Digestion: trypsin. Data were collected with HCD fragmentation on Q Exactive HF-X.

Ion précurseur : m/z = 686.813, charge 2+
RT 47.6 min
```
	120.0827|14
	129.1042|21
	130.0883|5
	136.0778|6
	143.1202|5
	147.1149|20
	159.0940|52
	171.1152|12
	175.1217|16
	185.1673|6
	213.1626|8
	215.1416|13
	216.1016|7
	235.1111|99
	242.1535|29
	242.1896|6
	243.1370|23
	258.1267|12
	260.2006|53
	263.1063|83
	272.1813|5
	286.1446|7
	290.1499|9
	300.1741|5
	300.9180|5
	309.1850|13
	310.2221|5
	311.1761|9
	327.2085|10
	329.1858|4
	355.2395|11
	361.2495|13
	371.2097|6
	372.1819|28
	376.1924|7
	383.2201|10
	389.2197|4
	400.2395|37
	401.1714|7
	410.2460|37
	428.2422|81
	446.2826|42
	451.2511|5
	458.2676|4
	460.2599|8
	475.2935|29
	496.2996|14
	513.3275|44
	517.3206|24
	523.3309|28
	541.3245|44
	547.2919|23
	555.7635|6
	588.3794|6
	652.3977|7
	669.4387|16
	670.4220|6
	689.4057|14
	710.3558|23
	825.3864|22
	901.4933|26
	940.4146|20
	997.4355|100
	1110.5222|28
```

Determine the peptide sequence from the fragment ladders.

Since the precursor at m/z 686.813 has charge 2+, its neutral mass is 1371.611 Da.

y ladder, read from the C-terminal end, beginning with water plus a proton (19.018):
y1 175.1217: +156.1039 = R
y2 290.1499: +115.0282 = D
y3 389.2197: +99.0698 = V
y4 460.2599: +71.0402 = A
y5 547.2919: +87.0320 = S
y6 710.3558: +163.0639 = Y
y7 825.3864: +115.0306 = D
y8 940.4146: +115.0282 = D
y9 997.4355: +57.0209 = G
y10 1110.5222: +113.0867 = L/I
End of the y ladder to MH+: 262.10 = a gap that may be D + F, or M + M (this step gives no order)

b series, N-terminal end first, starting from the mass of a proton (1.007):
b2 263.1063: +262.0990 = a gap that may be D + F, or M + M (this step gives no order)
b3 376.1924: +113.0861 = L/I

What the steps support is [262.0990 Da]LGDDYSAVDR; they leave the rest open. L stands for leucine or isoleucine, which have the same mass.

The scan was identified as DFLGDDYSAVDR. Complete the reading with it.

262.0990: DF, 262.095 by calculation
Calculated mass 1371.594 Da; observed 1371.611 Da.

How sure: 99%
Assignments:
ion	m/z
y1 +R	175.1217
y2 +D	290.1499
y3 +V	389.2197
y4 +A	460.2599
y5 +S	547.2919
y6 +Y	710.3558
y7 +D	825.3864
y8 +D	940.4146
y9 +G	997.4355
y10 +L	1110.5222
y10^2	555.7635
b2 +DF	263.1063
b3 +L	376.1924
y3-H2O	371.2097
a2	235.1111
internal LGD	286.1446
internal LGDD	401.1714
immonium F	120.0827
immonium Y	136.0778